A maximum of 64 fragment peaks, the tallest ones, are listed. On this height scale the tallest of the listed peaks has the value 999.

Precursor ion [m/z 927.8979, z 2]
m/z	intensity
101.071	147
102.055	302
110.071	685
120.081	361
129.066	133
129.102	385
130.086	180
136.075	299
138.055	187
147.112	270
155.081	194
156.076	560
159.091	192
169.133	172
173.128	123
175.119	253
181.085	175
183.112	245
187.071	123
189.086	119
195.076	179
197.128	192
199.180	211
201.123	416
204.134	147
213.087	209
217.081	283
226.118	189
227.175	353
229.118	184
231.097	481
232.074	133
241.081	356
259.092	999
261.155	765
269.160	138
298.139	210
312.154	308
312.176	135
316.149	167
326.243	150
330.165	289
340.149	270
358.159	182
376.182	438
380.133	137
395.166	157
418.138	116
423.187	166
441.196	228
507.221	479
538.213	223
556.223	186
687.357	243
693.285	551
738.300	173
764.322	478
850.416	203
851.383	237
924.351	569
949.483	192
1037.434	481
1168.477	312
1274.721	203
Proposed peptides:
  EEVTDLMLC[Carbamidomethyl]AGEMDGGK (very high, 99%)
Modified residues: carbamidomethylation on C9 | Chemical formula: C74H123N19O30S3 | Calculated monoisotopic mass: 1853.7845 Da | Explained intensity: 60% | Backbone bonds with an ion: 12 of 16 | Observed mass: 1853.781 Da | Order not shown by the fragments: T4-L6, G11-E12
Fragment matches:
101.071 int AG-CO
102.055 a(1)
129.066 int AG
129.102 y(1)-H2O
130.086 y(1)-NH3
147.112 y(1)
173.128 int VT-CO
183.112 int VT-H2O
187.071 int GE
189.086 int TD-CO
201.123 int VT
204.134 y(2)
217.081 int TD
229.118 int EV
231.097 a(2)
232.074 int C[Carbamidomethyl]A
241.081 b(2)-H2O
259.092 b(2)
261.155 y(3)
298.139 int VTD-H2O
316.149 int VTD
330.165 a(3)
340.149 b(3)-H2O
358.159 b(3)
376.182 y(4)
418.138 int C[Carbamidomethyl]AGE
441.196 b(4)-H2O
507.221 y(5)
556.223 b(5)-H2O
693.285 y(7)
764.322 y(8)
924.351 y(9)
1037.434 y(10)
1168.477 y(11)

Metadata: Species of origin: Rattus norvegicus. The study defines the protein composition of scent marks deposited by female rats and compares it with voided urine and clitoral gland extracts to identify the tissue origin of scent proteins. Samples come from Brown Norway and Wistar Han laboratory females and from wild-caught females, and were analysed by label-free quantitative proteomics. Scent marks, urine or clitoral gland extracts diluted in 25 mM ammonium bicarbonate, in-solution trypsin digestion; nanoLC C18 (50 cm) 3-40% acetonitrile gradient, Q Exactive or Q Exactive HF, DDA top-10 HCD, label-free quantification. Protease for the digest: trypsin.